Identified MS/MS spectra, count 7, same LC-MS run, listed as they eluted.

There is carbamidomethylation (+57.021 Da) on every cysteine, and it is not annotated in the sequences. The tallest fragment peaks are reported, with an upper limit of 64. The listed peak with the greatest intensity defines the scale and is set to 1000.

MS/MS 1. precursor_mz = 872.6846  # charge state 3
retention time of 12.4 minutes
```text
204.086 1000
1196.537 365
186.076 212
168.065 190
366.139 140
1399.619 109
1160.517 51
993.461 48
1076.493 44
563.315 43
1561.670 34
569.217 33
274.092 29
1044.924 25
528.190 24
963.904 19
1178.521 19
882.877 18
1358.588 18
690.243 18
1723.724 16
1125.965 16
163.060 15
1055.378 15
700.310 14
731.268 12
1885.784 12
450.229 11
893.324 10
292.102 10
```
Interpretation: NNSDISSTR with an N-glycan of about 1623 Da, composition not settled 0.90
Annotated peaks:
```text
204.086 1000 ox HexNAc
1196.537 365 Y1
186.076 212 ox HexNAc-H2O
168.065 190 ox HexNAc-2H2O
366.139 140 ox HexHexNAc
1399.619 109 Y2
1160.517 51 unassigned
993.461 48 Y0
1076.493 44 unassigned
563.315 43 y5
1561.670 34 Y3
569.217 33 unassigned
274.092 29 unassigned
1044.924 25 unassigned
528.190 24 ox Hex2HexNAc
963.904 19 unassigned
1178.521 19 unassigned
882.877 18 unassigned
1358.588 18 unassigned
690.243 18 unassigned
1723.724 16 Y4
1125.965 16 unassigned
163.060 15 unassigned
1055.378 15 unassigned
700.310 14 Y2++
731.268 12 unassigned
1885.784 12 Y5
450.229 11 y4
893.324 10 unassigned
292.102 10 unassigned
```

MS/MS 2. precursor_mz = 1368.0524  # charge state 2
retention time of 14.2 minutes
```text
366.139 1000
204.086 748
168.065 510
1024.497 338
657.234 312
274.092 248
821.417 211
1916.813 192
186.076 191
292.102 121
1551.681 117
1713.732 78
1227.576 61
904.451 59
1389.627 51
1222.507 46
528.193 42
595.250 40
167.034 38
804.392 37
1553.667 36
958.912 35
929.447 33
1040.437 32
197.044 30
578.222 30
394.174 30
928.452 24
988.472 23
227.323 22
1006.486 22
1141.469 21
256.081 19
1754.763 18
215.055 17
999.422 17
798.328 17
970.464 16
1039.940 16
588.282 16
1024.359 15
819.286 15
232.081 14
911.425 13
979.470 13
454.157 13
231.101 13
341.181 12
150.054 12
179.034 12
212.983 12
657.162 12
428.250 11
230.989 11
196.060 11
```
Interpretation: LISN(+1913.68)CSK 0.90
Modified residues: an N-glycan of composition HexNAc4Hex5NeuAc1 on N4; Theoretical neutral mass: 2734.0883 Da; Error: +0.7 ppm
Annotated peaks:
```text
366.139 1000 ox HexHexNAc
204.086 748 ox HexNAc
168.065 510 ox HexNAc-2H2O
1024.497 338 Y1
657.234 312 ox HexHexNAcNeuAc
274.092 248 ox NeuAc-H2O
821.417 211 Y0
1916.813 192 unassigned
186.076 191 ox HexNAc-H2O
292.102 121 ox NeuAc
1551.681 117 Y4
1713.732 78 Y5
1227.576 61 Y2
904.451 59 unassigned
1389.627 51 Y3
1222.507 46 unassigned
528.193 42 ox Hex2HexNAc
595.250 40 y5
167.034 38 unassigned
804.392 37 unassigned
1553.667 36 unassigned
958.912 35 unassigned
929.447 33 unassigned
1040.437 32 unassigned
197.044 30 unassigned
578.222 30 y5-NH3
394.174 30 y3
928.452 24 unassigned
988.472 23 unassigned
227.323 22 unassigned
1006.486 22 unassigned
1141.469 21 unassigned
256.081 19 unassigned
1754.763 18 unassigned
215.055 17 unassigned
999.422 17 unassigned
798.328 17 unassigned
970.464 16 unassigned
1039.940 16 unassigned
588.282 16 b5
1024.359 15 unassigned
819.286 15 unassigned
232.081 14 unassigned
911.425 13 unassigned
979.470 13 unassigned
454.157 13 unassigned
231.101 13 unassigned
341.181 12 unassigned
150.054 12 unassigned
179.034 12 unassigned
212.983 12 unassigned
657.162 12 unassigned
428.250 11 b4
230.989 11 unassigned
196.060 11 unassigned
```

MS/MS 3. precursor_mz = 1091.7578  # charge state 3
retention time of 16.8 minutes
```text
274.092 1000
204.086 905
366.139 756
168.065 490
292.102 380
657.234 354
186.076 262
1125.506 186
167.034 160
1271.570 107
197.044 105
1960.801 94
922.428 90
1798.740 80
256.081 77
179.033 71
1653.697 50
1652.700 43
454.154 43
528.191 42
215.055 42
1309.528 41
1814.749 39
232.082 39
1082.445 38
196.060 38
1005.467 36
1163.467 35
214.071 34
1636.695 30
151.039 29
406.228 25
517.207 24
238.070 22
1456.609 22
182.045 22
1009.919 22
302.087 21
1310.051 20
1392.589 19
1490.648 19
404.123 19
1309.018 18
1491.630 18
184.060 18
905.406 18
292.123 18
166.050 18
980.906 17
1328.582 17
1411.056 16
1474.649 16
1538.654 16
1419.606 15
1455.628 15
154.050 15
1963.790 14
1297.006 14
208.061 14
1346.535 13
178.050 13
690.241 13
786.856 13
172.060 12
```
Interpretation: CEN(+2350.83)LTTGK 0.90
Modified residues: an N-glycan of composition HexNAc4Hex5Fuc1NeuAc2 on N3; Theoretical neutral mass: 3272.2529 Da; Error: -0.4 ppm
Annotated peaks:
```text
274.092 1000 ox NeuAc-H2O
204.086 905 ox HexNAc
366.139 756 ox HexHexNAc
168.065 490 ox HexNAc-2H2O
292.102 380 ox NeuAc
657.234 354 ox HexHexNAcNeuAc
186.076 262 ox HexNAc-H2O
1125.506 186 Y1
167.034 160 unassigned
1271.570 107 Y1+Fuc
197.044 105 unassigned
1960.801 94 unassigned
922.428 90 Y0
1798.740 80 unassigned
256.081 77 unassigned
179.033 71 unassigned
1653.697 50 Y4 M+1
1652.700 43 Y4
454.154 43 unassigned
528.191 42 ox Hex2HexNAc
215.055 42 unassigned
1309.528 41 unassigned
1814.749 39 Y5
232.082 39 unassigned
1082.445 38 unassigned
196.060 38 unassigned
1005.467 36 unassigned
1163.467 35 unassigned
214.071 34 unassigned
1636.695 30 unassigned
151.039 29 unassigned
406.228 25 y4
517.207 24 b4
238.070 22 unassigned
1456.609 22 unassigned
182.045 22 unassigned
1009.919 22 unassigned
302.087 21 unassigned
1310.051 20 unassigned
1392.589 19 unassigned
1490.648 19 Y3
404.123 19 b3
1309.018 18 unassigned
1491.630 18 unassigned
184.060 18 unassigned
905.406 18 unassigned
292.123 18 unassigned
166.050 18 unassigned
980.906 17 unassigned
1328.582 17 Y2
1411.056 16 unassigned
1474.649 16 Y2+Fuc
1538.654 16 unassigned
1419.606 15 unassigned
1455.628 15 unassigned
154.050 15 unassigned
1963.790 14 unassigned
1297.006 14 unassigned
208.061 14 unassigned
1346.535 13 unassigned
178.050 13 unassigned
690.241 13 unassigned
786.856 13 unassigned
172.060 12 unassigned
```

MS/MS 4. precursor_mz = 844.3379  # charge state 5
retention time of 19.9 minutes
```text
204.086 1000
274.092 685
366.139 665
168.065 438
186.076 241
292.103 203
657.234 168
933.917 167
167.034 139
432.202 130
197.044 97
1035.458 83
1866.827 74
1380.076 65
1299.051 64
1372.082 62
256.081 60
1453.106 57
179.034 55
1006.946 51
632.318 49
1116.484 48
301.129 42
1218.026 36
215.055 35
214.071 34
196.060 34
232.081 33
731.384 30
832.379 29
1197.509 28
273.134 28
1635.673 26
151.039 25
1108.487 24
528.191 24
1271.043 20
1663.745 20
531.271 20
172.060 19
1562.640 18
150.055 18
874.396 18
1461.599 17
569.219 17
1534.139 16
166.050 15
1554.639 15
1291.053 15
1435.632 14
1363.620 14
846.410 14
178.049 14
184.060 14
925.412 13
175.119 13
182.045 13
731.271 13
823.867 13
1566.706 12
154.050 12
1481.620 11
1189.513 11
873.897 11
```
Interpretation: HYTN(+2553.91)SSQDVTVPCR 0.90
Modified residues: an N-glycan of composition HexNAc5Hex5Fuc1NeuAc2 on N4; Theoretical neutral mass: 4216.6517 Da; Error: +0.3 ppm
Annotated peaks:
```text
204.086 1000 ox HexNAc
274.092 685 ox NeuAc-H2O
366.139 665 ox HexHexNAc
168.065 438 ox HexNAc-2H2O
186.076 241 ox HexNAc-H2O
292.103 203 ox NeuAc
657.234 168 ox HexHexNAcNeuAc
933.917 167 Y1++
167.034 139 unassigned
432.202 130 y3
197.044 97 unassigned
1035.458 83 Y2++
1866.827 74 Y1
1380.076 65 unassigned
1299.051 64 unassigned
1372.082 62 unassigned
256.081 60 unassigned
1453.106 57 unassigned
179.034 55 unassigned
1006.946 51 Y1+Fuc++
632.318 49 y5
1116.484 48 Y3++
301.129 42 b2
1218.026 36 unassigned
215.055 35 unassigned
214.071 34 unassigned
196.060 34 unassigned
232.081 33 unassigned
731.384 30 y6
832.379 29 Y0++
1197.509 28 Y4++
273.134 28 a2
1635.673 26 unassigned
151.039 25 unassigned
1108.487 24 Y2+Fuc++
528.191 24 ox Hex2HexNAc
1271.043 20 unassigned
1663.745 20 Y0
531.271 20 y4
172.060 19 unassigned
1562.640 18 unassigned
150.055 18 unassigned
874.396 18 unassigned
1461.599 17 unassigned
569.219 17 unassigned
1534.139 16 unassigned
166.050 15 unassigned
1554.639 15 unassigned
1291.053 15 unassigned
1435.632 14 unassigned
1363.620 14 y12
846.410 14 y7
178.049 14 unassigned
184.060 14 unassigned
925.412 13 unassigned
175.119 13 y1
182.045 13 unassigned
731.271 13 unassigned
823.867 13 unassigned
1566.706 12 unassigned
154.050 12 unassigned
1481.620 11 unassigned
1189.513 11 unassigned
873.897 11 unassigned
```

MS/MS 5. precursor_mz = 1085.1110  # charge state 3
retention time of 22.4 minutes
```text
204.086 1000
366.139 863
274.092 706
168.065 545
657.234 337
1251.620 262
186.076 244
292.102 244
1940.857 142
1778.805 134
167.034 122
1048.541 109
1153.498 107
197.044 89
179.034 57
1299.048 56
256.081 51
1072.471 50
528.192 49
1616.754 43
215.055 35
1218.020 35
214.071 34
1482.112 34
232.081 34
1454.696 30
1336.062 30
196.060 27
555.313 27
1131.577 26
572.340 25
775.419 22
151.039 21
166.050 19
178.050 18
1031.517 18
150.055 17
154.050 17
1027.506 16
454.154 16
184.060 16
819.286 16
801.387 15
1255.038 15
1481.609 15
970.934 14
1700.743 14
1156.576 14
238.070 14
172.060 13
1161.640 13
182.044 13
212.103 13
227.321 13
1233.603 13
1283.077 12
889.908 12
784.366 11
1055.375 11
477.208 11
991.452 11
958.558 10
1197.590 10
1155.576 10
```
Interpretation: AFGSNPN(+2204.77)LTK 0.90
Modified residues: an N-glycan of composition HexNAc4Hex5NeuAc2 on N7; Theoretical neutral mass: 3252.3074 Da; Error: +1.2 ppm
Annotated peaks:
```text
204.086 1000 ox HexNAc
366.139 863 ox HexHexNAc
274.092 706 ox NeuAc-H2O
168.065 545 ox HexNAc-2H2O
657.234 337 ox HexHexNAcNeuAc
1251.620 262 Y1
186.076 244 ox HexNAc-H2O
292.102 244 ox NeuAc
1940.857 142 Y5
1778.805 134 Y4
167.034 122 unassigned
1048.541 109 Y0
1153.498 107 unassigned
197.044 89 unassigned
179.034 57 unassigned
1299.048 56 unassigned
256.081 51 unassigned
1072.471 50 unassigned
528.192 49 ox Hex2HexNAc
1616.754 43 Y3
215.055 35 unassigned
1218.020 35 unassigned
214.071 34 unassigned
1482.112 34 unassigned
232.081 34 unassigned
1454.696 30 Y2
1336.062 30 unassigned
196.060 27 unassigned
555.313 27 y5-NH3
1131.577 26 unassigned
572.340 25 y5
775.419 22 unassigned
151.039 21 unassigned
166.050 19 unassigned
178.050 18 unassigned
1031.517 18 unassigned
150.055 17 unassigned
154.050 17 unassigned
1027.506 16 unassigned
454.154 16 unassigned
184.060 16 unassigned
819.286 16 unassigned
801.387 15 b8
1255.038 15 unassigned
1481.609 15 unassigned
970.934 14 Y5++
1700.743 14 unassigned
1156.576 14 unassigned
238.070 14 unassigned
172.060 13 unassigned
1161.640 13 unassigned
182.044 13 unassigned
212.103 13 internal NP
227.321 13 unassigned
1233.603 13 unassigned
1283.077 12 unassigned
889.908 12 Y4++
784.366 11 b8-NH3
1055.375 11 unassigned
477.208 11 b5
991.452 11 unassigned
958.558 10 unassigned
1197.590 10 unassigned
1155.576 10 unassigned
```

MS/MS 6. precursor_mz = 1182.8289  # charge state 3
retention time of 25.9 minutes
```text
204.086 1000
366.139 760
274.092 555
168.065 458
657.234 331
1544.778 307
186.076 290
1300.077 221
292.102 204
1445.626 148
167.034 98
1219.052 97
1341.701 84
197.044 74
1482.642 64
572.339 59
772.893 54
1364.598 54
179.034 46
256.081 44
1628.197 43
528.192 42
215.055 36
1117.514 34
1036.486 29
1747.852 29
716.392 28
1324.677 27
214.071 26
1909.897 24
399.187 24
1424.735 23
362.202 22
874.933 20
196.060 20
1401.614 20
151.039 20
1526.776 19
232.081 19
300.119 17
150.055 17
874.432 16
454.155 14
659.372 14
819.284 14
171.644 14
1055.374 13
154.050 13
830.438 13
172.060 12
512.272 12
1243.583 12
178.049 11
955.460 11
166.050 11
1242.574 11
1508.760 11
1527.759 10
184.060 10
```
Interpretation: SPDVIN(+2204.77)GSPISQK 0.90
Modified residues: an N-glycan of composition HexNAc4Hex5NeuAc2 on N6; Theoretical neutral mass: 3545.4660 Da; Error: -0.3 ppm
Annotated peaks:
```text
204.086 1000 ox HexNAc
366.139 760 ox HexHexNAc
274.092 555 ox NeuAc-H2O
168.065 458 ox HexNAc-2H2O
657.234 331 ox HexHexNAcNeuAc
1544.778 307 Y1
186.076 290 ox HexNAc-H2O
1300.077 221 unassigned
292.102 204 ox NeuAc
1445.626 148 unassigned
167.034 98 unassigned
1219.052 97 unassigned
1341.701 84 Y0
197.044 74 unassigned
1482.642 64 unassigned
572.339 59 y5
772.893 54 Y1++
1364.598 54 unassigned
179.034 46 unassigned
256.081 44 unassigned
1628.197 43 unassigned
528.192 42 ox Hex2HexNAc
215.055 36 unassigned
1117.514 34 Y5++
1036.486 29 Y4++
1747.852 29 Y2
716.392 28 y7
1324.677 27 unassigned
214.071 26 unassigned
1909.897 24 Y3
399.187 24 b4
1424.735 23 unassigned
362.202 22 y3
874.933 20 Y2++ M+1
196.060 20 unassigned
1401.614 20 unassigned
151.039 20 unassigned
1526.776 19 unassigned
232.081 19 unassigned
300.119 17 b3
150.055 17 unassigned
874.432 16 Y2++
454.155 14 unassigned
659.372 14 y6
819.284 14 unassigned
171.644 14 unassigned
1055.374 13 unassigned
154.050 13 unassigned
830.438 13 y8
172.060 12 unassigned
512.272 12 b5
1243.583 12 unassigned
178.049 11 unassigned
955.460 11 Y3++
166.050 11 unassigned
1242.574 11 unassigned
1508.760 11 unassigned
1527.759 10 unassigned
184.060 10 unassigned
```

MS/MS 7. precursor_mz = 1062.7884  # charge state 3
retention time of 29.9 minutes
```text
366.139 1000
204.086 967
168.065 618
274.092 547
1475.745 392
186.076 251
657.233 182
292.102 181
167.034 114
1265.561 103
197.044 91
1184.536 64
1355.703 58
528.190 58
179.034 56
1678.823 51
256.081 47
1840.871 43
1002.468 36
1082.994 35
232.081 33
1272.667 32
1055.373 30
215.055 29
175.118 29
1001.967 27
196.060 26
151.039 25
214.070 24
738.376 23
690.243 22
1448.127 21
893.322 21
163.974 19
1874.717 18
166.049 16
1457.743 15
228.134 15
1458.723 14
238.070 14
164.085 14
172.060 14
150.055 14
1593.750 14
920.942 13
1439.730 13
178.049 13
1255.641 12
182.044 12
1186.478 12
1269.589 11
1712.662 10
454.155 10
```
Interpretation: LNVEAAN(+1913.68)WTVR 0.90
Modified residues: an N-glycan of composition HexNAc4Hex5NeuAc1 on N7; Theoretical neutral mass: 3185.3393 Da; Error: +1.3 ppm
Annotated peaks:
```text
366.139 1000 ox HexHexNAc
204.086 967 ox HexNAc
168.065 618 ox HexNAc-2H2O
274.092 547 ox NeuAc-H2O
1475.745 392 Y1
186.076 251 ox HexNAc-H2O
657.233 182 ox HexHexNAcNeuAc
292.102 181 ox NeuAc
167.034 114 unassigned
1265.561 103 unassigned
197.044 91 unassigned
1184.536 64 unassigned
1355.703 58 unassigned
528.190 58 ox Hex2HexNAc
179.034 56 unassigned
1678.823 51 Y2
256.081 47 unassigned
1840.871 43 Y3
1002.468 36 Y4++ M+1
1082.994 35 Y5++
232.081 33 unassigned
1272.667 32 Y0
1055.373 30 unassigned
215.055 29 unassigned
175.118 29 y1
1001.967 27 Y4++
196.060 26 unassigned
151.039 25 unassigned
214.070 24 unassigned
738.376 23 Y1++
690.243 22 unassigned
1448.127 21 unassigned
893.322 21 unassigned
163.974 19 unassigned
1874.717 18 unassigned
166.049 16 unassigned
1457.743 15 unassigned
228.134 15 b2
1458.723 14 unassigned
238.070 14 unassigned
164.085 14 unassigned
172.060 14 unassigned
150.055 14 unassigned
1593.750 14 unassigned
920.942 13 Y3++
1439.730 13 unassigned
178.049 13 unassigned
1255.641 12 unassigned
182.044 12 unassigned
1186.478 12 unassigned
1269.589 11 unassigned
1712.662 10 unassigned
454.155 10 unassigned
```

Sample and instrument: Conditions of this sample: material: plasma. The digesting enzyme was trypsin. Fragmented by HCD.